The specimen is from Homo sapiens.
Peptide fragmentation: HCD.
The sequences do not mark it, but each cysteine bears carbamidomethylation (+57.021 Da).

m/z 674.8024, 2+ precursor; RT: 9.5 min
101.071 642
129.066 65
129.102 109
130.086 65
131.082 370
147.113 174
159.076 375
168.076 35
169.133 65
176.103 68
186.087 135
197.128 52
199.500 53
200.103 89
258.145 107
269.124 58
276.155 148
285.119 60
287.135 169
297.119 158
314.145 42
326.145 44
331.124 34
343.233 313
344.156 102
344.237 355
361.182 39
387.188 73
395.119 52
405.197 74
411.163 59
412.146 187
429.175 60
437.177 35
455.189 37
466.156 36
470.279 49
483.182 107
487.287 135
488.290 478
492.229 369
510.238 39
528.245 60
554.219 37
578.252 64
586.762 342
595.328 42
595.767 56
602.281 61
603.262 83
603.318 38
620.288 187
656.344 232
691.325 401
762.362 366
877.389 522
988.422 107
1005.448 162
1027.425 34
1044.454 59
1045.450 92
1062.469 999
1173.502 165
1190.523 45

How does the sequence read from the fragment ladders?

The precursor is at m/z 674.8024, its charge is 2+, and its neutral mass is 1347.590 Da.

y series, read from the C-terminus, beginning at water plus a proton (19.018):
y1 147.113: +128.095 = K
y2 276.155: +129.042 = E
y3 405.197: +129.042 = E
y4 492.229: +87.032 = S
y5 620.288: +128.059 = Q
y6 691.325: +71.037 = A
y7 762.362: +71.037 = A
y8 877.389: +115.027 = D
y9 1005.448: +128.059 = Q
y10 1062.469: +57.021 = G
y11 1190.523: +128.054 = Q
Going from the last y ion to the whole peptide (MH+): 158.07 = perhaps A + S, or G + T (order unknown)

b-ion series, N-terminus onward, starting at 1.007 (a proton):
b2 159.076: +158.069 = perhaps A + S, or G + T (order unknown)
b3 287.135: +128.059 = Q
b4 344.156: +57.021 = G

Partial sequence: [158.069 Da]QGQDAAQSEEK.

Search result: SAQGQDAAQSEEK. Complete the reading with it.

The gap of 158.069 is SA, calculated 158.069.
Peptide mass: 1347.590 Da (calculated).

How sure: almost certain, 99%
Annotation:
y1 147.113
y2 276.155
y3 405.197
y4 492.229
y5 620.288
y6 691.325
y7 762.362
y8 877.389
y9 1005.448
y10 1062.469
y11 1190.523
y11^2 595.767
b2 159.076
b3 287.135
b4 344.156
y1-H2O 129.102
y1-NH3 130.086
y2-H2O 258.145
y3-H2O 387.188
y5-H2O 602.281
y5-NH3 603.262
y9-NH3 988.422
y10-H2O 1044.454
y10-NH3 1045.450
y11-NH3 1173.502
y11-H2O^2 586.762
b3-H2O 269.124
b4-H2O 326.145
b5-NH3 455.189
a2 131.082
internal QG 186.087
internal AQ 200.103
internal QGQ 314.145
internal QGQD 429.175
immonium Q 101.071